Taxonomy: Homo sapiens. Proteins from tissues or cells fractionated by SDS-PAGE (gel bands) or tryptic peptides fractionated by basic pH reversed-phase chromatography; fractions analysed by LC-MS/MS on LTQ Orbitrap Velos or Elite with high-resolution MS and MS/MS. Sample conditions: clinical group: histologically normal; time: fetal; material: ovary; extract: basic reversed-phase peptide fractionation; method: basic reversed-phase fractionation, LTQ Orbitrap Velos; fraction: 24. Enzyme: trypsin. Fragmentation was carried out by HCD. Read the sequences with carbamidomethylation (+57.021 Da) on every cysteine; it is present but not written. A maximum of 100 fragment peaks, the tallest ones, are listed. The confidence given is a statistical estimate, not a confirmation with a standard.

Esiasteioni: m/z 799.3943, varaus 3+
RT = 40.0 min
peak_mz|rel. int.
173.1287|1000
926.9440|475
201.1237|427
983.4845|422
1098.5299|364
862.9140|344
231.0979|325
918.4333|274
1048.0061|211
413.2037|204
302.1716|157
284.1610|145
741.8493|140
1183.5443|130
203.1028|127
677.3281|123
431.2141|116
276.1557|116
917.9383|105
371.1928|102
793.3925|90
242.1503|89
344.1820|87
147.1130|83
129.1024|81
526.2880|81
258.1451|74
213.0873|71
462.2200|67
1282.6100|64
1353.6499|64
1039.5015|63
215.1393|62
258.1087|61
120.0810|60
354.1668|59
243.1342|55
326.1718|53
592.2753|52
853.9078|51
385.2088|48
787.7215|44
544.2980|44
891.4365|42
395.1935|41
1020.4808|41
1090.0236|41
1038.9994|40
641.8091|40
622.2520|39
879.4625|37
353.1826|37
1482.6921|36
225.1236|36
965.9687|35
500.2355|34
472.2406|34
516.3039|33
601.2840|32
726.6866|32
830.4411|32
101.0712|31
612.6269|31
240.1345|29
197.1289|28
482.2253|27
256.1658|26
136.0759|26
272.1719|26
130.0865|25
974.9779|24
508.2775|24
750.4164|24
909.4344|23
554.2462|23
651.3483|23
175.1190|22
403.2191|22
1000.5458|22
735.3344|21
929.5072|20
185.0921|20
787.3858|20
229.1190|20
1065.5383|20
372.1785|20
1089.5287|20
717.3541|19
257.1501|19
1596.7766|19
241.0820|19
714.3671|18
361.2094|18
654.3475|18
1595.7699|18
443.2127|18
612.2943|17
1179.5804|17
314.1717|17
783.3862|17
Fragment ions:
mz,ion
147.1130,y1 +K
276.1557,y2 +E
203.1028,y3++ +E
462.2200,y4 +G
622.2520,y5 +C
735.3344,y6 +L
891.4365,y7 +R
1020.4808,y8 +E
1183.5443,y9 +Y
592.2753,y9++
1282.6100,y10 +V
641.8091,y10++
1353.6499,y11 +A
677.3281,y11++
1482.6921,y12 +E
741.8493,y12++
1595.7699,y13 +L
862.9140,y14++ +E
926.9440,y15++ +Q
983.4845,y16++ +L
1048.0061,y17++ +E
1098.5299,y18++ +T
201.1237,b2 +SL
302.1716,b3 +T
431.2141,b4 +E
544.2980,b5 +L
129.1024,y1-H2O
130.0865,y1-NH3
258.1451,y2-H2O
853.9078,y14-H2O++
917.9383,y15-H2O++
918.4333,y15-NH3++
974.9779,y16-NH3++
1038.9994,y17-H2O++
1039.5015,y17-NH3++
1089.5287,y18-H2O++
1090.0236,y18-NH3++
284.1610,b3-H2O
413.2037,b4-H2O
526.2880,b5-H2O
654.3475,b6-H2O
783.3862,b7-H2O
173.1287,a2
403.2191,a4
516.3039,a5
793.3925,prec-H2O+++
197.1289,internal LT-H2O
213.0873,internal TE-H2O
215.1393,internal LT
225.1236,internal EL-H2O
231.0979,internal TE
242.1503,internal LQ
243.1342,internal EL
258.1087,internal QE
314.1717,internal LEA
326.1718,internal LTE-H2O
344.1820,internal LTE
353.1826,internal ELQ-H2O
354.1668,internal ELE-H2O
371.1928,internal ELQ
372.1785,internal ELE
443.2127,internal ELEA
472.2406,internal TELQ
500.2355,internal ELQE
101.0712,imm(Q)
136.0759,imm(Y)
1596.7766,y13 isotope
Sequence: SLTELQELEAVYERLCGEEK [99%]
PTMs: only the fixed ones
Formula: C102H166N26O38S
Calculated mass: 2395.1577 Da
Matched intensity: 89%
Bonds covered: 18 of 19
Protein's organism: Homo sapiens
Stretches of unproven order: S1-L2